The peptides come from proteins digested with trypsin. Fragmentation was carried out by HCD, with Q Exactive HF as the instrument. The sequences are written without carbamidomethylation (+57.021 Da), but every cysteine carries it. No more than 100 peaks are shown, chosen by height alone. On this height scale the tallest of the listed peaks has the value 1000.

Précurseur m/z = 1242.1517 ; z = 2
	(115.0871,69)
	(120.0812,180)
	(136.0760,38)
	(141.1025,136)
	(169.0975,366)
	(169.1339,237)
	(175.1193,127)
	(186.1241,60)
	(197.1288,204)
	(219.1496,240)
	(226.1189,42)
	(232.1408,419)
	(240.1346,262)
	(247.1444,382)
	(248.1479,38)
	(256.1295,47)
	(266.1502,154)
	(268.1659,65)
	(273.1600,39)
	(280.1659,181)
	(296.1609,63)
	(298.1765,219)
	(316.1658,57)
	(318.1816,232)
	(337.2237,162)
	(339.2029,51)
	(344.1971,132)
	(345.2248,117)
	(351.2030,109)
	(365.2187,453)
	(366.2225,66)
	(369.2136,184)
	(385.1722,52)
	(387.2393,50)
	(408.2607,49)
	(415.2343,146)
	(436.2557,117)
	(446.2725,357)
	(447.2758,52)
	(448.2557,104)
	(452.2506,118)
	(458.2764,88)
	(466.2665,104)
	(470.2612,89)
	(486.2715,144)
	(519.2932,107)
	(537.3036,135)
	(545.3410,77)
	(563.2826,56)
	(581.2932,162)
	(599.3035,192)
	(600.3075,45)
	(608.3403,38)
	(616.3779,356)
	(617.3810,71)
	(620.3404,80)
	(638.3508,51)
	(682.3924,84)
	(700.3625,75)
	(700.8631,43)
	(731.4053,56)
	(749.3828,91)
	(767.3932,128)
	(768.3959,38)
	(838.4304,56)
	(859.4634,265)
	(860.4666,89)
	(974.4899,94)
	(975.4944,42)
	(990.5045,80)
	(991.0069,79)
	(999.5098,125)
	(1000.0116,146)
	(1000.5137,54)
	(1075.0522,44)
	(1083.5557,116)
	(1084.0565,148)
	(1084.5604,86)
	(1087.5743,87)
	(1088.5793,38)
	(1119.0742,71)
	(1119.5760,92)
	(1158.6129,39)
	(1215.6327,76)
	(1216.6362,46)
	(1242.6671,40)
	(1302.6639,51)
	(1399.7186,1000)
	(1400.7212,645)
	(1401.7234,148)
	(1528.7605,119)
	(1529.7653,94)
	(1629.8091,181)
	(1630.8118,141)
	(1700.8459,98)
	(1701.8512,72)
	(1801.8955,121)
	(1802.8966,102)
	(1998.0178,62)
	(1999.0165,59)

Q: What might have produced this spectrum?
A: FVAPAPVTATEPSGALDQDAVTIGR (99%)

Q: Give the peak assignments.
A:
m/z 1399.7186: y14
m/z 1400.7212: y14 13C
m/z 365.2187: int. PAPV
m/z 232.1408: y2
m/z 247.1444: b2
m/z 169.0975: int. AP
m/z 446.2725: y4
m/z 616.3779: y6
m/z 859.4634: y8
m/z 240.1346: int. APA
m/z 219.1496: a2
m/z 169.1339: int. PV-CO
m/z 318.1816: b3
m/z 298.1765: int. PVT
m/z 197.1288: int. PV
m/z 599.3035: int. PVTATE
m/z 369.2136: int. APVT
m/z 1629.8091: y16
m/z 280.1659: int. PVT-H2O
m/z 120.0812: Imm-F
m/z 266.1502: int. PAP
m/z 1401.7234: y14 13C2
m/z 1084.0565: y22^2+ 13C
m/z 1000.0116: y20^2+ 13C
m/z 415.2343: b4
m/z 486.2715: b5
m/z 1630.8118: y16 13C
m/z 141.1025: int. AP-CO
m/z 537.3036: int. PAPVTA
m/z 175.1193: y1
m/z 999.5098: y20^2+
m/z 1801.8955: y18
m/z 1528.7605: y15
m/z 345.2248: y3
m/z 1083.5557: y22^2+
m/z 466.2665: int. PAPVT
m/z 1802.8966: y18 13C
m/z 1700.8459: y17
m/z 974.4899: y9
m/z 1529.7653: y15 13C
m/z 1119.5760: y23^2+ 13C
m/z 860.4666: y8 13C
m/z 470.2612: int. PVTAT
m/z 458.2764: a5
m/z 1087.5743: y10
m/z 1084.5604: y22^2+ 13C2
m/z 682.3924: b7
m/z 990.5045: y20-H2O^2+
m/z 991.0069: y20-H2O^2+ 13C
m/z 545.3410: y5
m/z 1215.6327: y12
m/z 700.3625: y14^2+
m/z 1701.8512: y17 13C
m/z 617.3810: y6 13C
m/z 1119.0742: y23^2+
m/z 366.2225: int. PAPV 13C
m/z 268.1659: int. VAP
m/z 1998.0178: y20
m/z 1999.0165: y20 13C
m/z 731.4053: y7
m/z 1000.5137: y20^2+ 13C2
m/z 447.2758: y4 13C
m/z 339.2029: int. VAPA
m/z 1302.6639: y13
m/z 387.2393: a4
m/z 1216.6362: y12 13C
m/z 600.3075: int. PVTATE 13C
m/z 700.8631: y14^2+ 13C
m/z 975.4944: y9 13C
m/z 1158.6129: y11
m/z 1088.5793: y10 13C
m/z 248.1479: b2 13C